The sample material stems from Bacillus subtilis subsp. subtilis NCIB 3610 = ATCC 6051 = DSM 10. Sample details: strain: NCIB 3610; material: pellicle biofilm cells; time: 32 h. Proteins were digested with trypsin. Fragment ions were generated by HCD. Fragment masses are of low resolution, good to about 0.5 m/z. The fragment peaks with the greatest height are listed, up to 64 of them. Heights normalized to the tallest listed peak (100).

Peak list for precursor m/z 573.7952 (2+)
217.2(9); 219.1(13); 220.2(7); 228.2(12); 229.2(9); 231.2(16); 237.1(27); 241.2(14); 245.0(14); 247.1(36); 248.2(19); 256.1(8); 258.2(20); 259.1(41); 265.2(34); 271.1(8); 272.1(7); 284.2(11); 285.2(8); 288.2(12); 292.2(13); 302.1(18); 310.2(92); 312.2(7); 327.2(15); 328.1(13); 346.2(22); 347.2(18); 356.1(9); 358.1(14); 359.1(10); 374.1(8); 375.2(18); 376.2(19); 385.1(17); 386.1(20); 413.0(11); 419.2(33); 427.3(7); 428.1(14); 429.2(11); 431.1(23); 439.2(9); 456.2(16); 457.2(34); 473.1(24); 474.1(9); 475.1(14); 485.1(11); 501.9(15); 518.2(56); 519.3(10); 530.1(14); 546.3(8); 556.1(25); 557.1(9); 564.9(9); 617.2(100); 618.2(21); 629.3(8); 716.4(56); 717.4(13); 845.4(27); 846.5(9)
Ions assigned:
288.2 y2 +IR
419.2 y3 +M
518.2 y4 +V
617.2 y5 +V
716.4 y6 +V
845.4 y7 +E
302.1 b3 +GDE
431.1 b4 +E
530.1 b5 +V
629.3 b6 +V
271.1 y2-NH3
413.0 b4-H2O
564.9 precursor-H2O^2
519.3 y4+i
618.2 y5+i
717.4 y6+i
846.5 y7+i
Rank 1: GDEEVVVMIR (confidence 0.99)
Modifications: none
Formula: C48H83N13O17S
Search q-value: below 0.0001
Protein match: Heme-degrading monooxygenase HmoA (hmoA, O31534)
Protein's organism: Bacillus subtilis
Precursor neutral mass: 1145.576 Da